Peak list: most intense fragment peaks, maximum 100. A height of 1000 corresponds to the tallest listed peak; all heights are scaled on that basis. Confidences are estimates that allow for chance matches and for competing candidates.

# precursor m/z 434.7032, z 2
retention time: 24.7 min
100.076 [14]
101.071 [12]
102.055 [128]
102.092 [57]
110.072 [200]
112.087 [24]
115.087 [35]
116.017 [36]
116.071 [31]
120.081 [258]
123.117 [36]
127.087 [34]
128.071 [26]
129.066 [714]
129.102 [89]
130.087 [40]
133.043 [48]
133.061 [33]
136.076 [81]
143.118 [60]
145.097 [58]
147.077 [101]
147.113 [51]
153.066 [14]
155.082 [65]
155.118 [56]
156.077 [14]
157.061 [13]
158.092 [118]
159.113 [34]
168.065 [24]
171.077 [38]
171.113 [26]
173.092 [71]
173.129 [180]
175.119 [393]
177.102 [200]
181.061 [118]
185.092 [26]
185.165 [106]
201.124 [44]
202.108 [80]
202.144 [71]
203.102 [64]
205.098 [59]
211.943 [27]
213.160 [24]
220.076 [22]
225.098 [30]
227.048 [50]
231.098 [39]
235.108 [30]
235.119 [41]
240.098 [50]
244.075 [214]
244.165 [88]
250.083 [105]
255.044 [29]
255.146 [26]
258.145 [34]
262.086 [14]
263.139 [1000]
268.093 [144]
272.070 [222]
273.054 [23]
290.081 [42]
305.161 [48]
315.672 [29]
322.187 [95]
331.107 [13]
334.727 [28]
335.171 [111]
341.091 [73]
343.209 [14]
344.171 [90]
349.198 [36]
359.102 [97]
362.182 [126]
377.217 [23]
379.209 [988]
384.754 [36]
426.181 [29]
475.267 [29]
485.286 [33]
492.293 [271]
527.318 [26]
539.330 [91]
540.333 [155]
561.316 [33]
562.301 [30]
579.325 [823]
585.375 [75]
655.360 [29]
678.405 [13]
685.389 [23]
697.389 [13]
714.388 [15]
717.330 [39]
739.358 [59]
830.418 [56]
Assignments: y1 +R = 175.119; y2 +F = 322.187; y3 +G = 379.209; y4 +I = 492.293; y5 +S = 579.325; y6 +C(cam) = 739.358; b2 +EC(cam) = 290.081; y1-17 = 158.092; y2-17 = 305.161; y3-17 = 362.182; y4-17 = 475.267; y5-18 = 561.316; y5-17 = 562.301; b2-18 = 272.070; b3-18 = 359.102; a1 = 102.055; a2 = 262.086; int SIG = 258.145; imm(R-17) = 112.087; imm(F) = 120.081; imm(C(cam)) = 133.043
Possible identities:
#1 EC(cam)SIGFR: secure
Modified residues: carbamidomethylation on C2 | Source protein: Nidogen-1 (NID1, P14543) | Location: 696-702 | Organism: Homo sapiens | Residues whose order the peaks leave open: none

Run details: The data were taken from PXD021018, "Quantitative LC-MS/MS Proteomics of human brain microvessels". Sample organism: Homo sapiens. Sample details: material: brain microvessels; extract: tryptic peptides (FASP). Protease for the digest: trypsin. Spectra from Q Exactive HF, fragmentation method HCD.